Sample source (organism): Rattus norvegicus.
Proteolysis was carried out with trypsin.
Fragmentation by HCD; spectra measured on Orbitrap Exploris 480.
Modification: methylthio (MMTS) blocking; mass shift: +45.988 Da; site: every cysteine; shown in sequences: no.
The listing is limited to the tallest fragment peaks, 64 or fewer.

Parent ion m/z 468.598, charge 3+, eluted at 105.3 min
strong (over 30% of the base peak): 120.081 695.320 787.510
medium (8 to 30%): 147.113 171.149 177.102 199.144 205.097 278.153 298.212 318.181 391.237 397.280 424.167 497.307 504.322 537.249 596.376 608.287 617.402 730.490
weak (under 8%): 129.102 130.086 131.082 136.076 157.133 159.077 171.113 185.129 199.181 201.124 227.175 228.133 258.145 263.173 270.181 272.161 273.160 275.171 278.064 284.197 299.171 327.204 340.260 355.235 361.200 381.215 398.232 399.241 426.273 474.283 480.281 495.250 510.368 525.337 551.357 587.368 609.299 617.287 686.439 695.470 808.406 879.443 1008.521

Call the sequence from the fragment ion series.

For the precursor at m/z 468.598 in charge state 3+, the neutral mass is 1402.772 Da.

y series (read from the C-terminus; start 19.018, water plus a proton):
y1 147.113: +128.095 = K
y2 275.171: +128.058 = Q
y3 424.167: +148.996 = C(+45.99)
y4 537.249: +113.082 = L/I
y5 608.287: +71.038 = A
y6 695.320: +87.033 = S
y7 808.406: +113.086 = L/I
y8 879.443: +71.037 = A
End of the y ladder to MH+: 524.34 = an unassigned stretch

The b ladder begins at 1.007 (a proton) and is read from the N-terminus:
b2 199.144: +198.137 = tentatively V + V
b3 298.212: +99.068 = V
b4 397.280: +99.068 = V
b5 525.337: +128.057 = Q
b6 596.376: +71.039 = A

So far the sequence reads <gap 198.137>VVQALSALCQK, with masses in place of the unread parts. Mass does not tell L from I, so L stands for either.

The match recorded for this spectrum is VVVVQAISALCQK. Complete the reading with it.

198.137 Da is VV, whose residues add up to 198.137.
The whole peptide comes to 1402.768 Da, against 1402.772 measured.

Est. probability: 0.99
Annotation: 129.10: y1-H2O, 130.09: y1-NH3, 147.11: y1, 171.15: a2, 199.14: b2, 258.15: y2-NH3, 272.16: internal AIS, 275.17: y2, 298.21: b3, 299.17: internal VQA, 327.20: internal VVQ, 397.28: b4, 424.17: y3, 426.27: internal VVVQ, 495.25: y9-H2O²⁺, 525.34: b5, 537.25: y4, 596.38: b6, 608.29: y5, 695.32: y6, 808.41: y7, 879.44: y8